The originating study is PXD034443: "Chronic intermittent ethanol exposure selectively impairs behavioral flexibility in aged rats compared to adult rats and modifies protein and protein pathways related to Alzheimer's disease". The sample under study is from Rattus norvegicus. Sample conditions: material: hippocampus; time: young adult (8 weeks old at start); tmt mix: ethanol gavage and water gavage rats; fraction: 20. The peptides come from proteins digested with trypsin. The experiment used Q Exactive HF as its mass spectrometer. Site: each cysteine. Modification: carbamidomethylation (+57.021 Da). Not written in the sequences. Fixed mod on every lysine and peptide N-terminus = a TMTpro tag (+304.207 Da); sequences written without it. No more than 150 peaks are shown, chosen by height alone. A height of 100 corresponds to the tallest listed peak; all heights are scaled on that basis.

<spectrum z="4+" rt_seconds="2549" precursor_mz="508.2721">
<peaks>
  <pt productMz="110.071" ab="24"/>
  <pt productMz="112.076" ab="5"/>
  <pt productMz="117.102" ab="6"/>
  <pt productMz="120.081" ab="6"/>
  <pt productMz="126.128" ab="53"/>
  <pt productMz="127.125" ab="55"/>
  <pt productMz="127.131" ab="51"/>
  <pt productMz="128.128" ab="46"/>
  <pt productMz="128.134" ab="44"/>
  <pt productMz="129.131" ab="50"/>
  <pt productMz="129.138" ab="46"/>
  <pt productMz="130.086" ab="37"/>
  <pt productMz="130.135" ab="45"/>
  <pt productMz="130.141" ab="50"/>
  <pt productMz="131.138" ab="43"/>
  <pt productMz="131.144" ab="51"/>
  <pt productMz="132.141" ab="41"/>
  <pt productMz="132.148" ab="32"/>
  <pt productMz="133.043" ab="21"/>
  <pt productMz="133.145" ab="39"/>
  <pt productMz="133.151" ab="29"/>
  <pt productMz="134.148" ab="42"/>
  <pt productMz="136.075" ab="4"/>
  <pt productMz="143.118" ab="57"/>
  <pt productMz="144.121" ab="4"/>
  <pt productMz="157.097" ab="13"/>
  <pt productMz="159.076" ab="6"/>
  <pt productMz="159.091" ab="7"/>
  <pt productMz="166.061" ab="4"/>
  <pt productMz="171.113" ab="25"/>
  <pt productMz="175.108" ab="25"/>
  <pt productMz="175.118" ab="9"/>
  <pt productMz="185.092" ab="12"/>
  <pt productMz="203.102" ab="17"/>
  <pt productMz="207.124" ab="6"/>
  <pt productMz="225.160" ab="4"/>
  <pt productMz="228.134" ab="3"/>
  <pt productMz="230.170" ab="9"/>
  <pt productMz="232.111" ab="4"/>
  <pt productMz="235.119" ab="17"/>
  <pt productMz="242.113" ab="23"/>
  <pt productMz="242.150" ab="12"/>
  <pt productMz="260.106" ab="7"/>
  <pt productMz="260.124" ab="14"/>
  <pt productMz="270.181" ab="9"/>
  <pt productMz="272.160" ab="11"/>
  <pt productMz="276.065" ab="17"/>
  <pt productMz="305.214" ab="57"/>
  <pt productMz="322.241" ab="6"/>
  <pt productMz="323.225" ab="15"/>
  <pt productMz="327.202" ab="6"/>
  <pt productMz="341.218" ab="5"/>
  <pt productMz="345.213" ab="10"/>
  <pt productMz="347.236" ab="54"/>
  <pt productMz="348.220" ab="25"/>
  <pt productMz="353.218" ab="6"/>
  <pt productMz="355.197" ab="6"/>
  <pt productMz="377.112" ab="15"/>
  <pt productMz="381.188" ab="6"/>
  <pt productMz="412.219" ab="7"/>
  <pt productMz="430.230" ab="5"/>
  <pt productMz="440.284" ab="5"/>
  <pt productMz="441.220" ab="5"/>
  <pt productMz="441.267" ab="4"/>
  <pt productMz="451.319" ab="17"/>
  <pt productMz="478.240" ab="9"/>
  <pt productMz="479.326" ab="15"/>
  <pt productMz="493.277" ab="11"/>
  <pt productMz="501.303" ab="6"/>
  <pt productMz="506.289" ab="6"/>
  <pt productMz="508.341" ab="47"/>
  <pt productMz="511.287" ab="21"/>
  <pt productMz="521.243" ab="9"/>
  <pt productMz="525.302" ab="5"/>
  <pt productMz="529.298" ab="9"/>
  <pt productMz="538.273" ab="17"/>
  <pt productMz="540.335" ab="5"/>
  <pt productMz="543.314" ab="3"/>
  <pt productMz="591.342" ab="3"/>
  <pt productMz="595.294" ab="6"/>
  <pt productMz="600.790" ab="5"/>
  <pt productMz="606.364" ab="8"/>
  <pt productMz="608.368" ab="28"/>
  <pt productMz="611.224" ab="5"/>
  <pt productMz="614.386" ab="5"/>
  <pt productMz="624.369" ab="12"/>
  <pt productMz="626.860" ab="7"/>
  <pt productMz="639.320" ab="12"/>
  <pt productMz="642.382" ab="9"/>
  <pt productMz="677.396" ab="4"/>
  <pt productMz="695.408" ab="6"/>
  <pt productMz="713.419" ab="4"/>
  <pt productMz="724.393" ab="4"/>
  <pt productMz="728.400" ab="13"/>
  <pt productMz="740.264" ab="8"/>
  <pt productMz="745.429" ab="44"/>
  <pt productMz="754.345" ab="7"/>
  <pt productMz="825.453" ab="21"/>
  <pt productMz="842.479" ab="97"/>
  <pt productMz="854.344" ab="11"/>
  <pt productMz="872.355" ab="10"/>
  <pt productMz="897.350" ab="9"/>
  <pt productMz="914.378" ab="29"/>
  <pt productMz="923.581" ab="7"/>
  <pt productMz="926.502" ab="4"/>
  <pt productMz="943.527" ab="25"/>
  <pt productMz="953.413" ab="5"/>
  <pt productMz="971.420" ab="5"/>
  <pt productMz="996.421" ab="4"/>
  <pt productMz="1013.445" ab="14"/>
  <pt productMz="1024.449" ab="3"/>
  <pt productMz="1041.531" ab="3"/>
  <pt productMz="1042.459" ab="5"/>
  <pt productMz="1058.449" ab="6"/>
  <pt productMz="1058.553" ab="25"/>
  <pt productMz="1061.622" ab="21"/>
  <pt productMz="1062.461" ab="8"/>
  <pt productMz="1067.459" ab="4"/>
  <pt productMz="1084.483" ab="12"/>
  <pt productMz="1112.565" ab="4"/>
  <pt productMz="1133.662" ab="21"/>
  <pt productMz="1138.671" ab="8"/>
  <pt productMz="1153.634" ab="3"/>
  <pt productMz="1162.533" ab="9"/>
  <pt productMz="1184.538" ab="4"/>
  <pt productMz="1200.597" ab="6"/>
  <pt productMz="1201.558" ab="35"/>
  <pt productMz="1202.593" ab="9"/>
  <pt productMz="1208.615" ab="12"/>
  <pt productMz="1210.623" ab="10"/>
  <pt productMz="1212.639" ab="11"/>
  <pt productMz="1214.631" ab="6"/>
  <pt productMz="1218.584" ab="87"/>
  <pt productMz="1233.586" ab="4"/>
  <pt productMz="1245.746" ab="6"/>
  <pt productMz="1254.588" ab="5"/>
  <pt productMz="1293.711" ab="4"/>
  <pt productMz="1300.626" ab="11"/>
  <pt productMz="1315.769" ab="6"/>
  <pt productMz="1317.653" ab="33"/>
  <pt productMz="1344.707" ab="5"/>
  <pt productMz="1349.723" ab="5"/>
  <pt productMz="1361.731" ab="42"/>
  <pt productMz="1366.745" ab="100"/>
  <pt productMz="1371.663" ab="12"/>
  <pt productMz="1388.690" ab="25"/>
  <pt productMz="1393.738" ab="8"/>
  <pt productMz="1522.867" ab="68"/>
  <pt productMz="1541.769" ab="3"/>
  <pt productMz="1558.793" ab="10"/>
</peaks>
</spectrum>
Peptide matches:
1) TTGLVGLAVCDTPHER - 90%
PTMs: only the fixed ones
Elemental formula: C80[13C]7H145N23[15N]2O28S
Calculated mass: 2029.0587 Da
Mass error: +0.3 ppm
Share of listed intensity explained: 36%
Backbone bonds with an ion: 9 of 15
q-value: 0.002
Protein: NADH dehydrogenase [ubiquinone] 1 alpha subcomplex subunit 5 (Ndufa5, Q63362)
Protein positions: 8-23
Neutral mass: 2029.059 Da
Order taken from the database: T1-V5, G6-L7, H14-E15
Annotated peaks:
- H immonium, 110.07
- reporter ion, 126.13
- reporter ion, 127.13
- reporter ion, 127.13
- reporter ion, 128.13
- reporter ion, 128.13
- reporter ion, 129.13
- reporter ion, 129.14
- reporter ion, 130.14
- reporter ion, 130.14
- reporter ion, 131.14
- reporter ion, 131.14
- reporter ion, 132.14
- reporter ion, 132.15
- C(cam) immonium, 133.04
- reporter ion, 133.15
- reporter ion, 133.15
- reporter ion, 134.15
- y1+, 175.12
- cleaved tag, 305.21
- y3+, 441.22
- y4-NH3+, 521.24
- y4+, 538.27
- y5+, 639.32
- y6+, 754.35
- y7-NH3+, 897.35
- y7+, 914.38
- y8-NH3+, 996.42
- y8+, 1013.45
- y9-NH3+, 1067.46
- y9+, 1084.48
- y11+, 1254.59